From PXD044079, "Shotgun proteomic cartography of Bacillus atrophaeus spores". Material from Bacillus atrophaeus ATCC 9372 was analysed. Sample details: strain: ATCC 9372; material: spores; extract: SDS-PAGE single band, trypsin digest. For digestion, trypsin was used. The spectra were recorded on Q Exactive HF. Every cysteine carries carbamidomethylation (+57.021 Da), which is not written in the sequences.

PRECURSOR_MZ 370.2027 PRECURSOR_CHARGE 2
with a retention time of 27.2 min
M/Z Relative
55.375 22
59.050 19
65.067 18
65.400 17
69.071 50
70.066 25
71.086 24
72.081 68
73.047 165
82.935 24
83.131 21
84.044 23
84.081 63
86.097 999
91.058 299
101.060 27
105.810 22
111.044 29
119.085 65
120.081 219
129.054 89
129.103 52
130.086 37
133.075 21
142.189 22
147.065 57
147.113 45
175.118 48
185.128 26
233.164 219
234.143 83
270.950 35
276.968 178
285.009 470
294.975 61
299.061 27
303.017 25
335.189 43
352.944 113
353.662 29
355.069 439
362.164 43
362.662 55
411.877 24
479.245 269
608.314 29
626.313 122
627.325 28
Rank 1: IFGSTSK 99%
Chemical formula: C33H54N8O11; Precursor mass error: -0.5 ppm; Share of listed intensity explained: 45%; Source protein: Bacteriocin-associated integral membrane protein (BATR1942_20270, A0ABM5M486); Species: Bacillus atrophaeus; Precursor neutral mass: 738.391 Da; Stretches of unproven order: G3-S4
Ions assigned:
  86.097 imm. L/I
  479.245 y5
  233.164 a2
  120.081 imm. F
  626.313 y6
  234.143 y2
  84.081 imm. K-NH3
  129.103 y1-H2O
  147.113 y1
  335.189 y3
  130.086 y1-NH3
  608.314 y6-H2O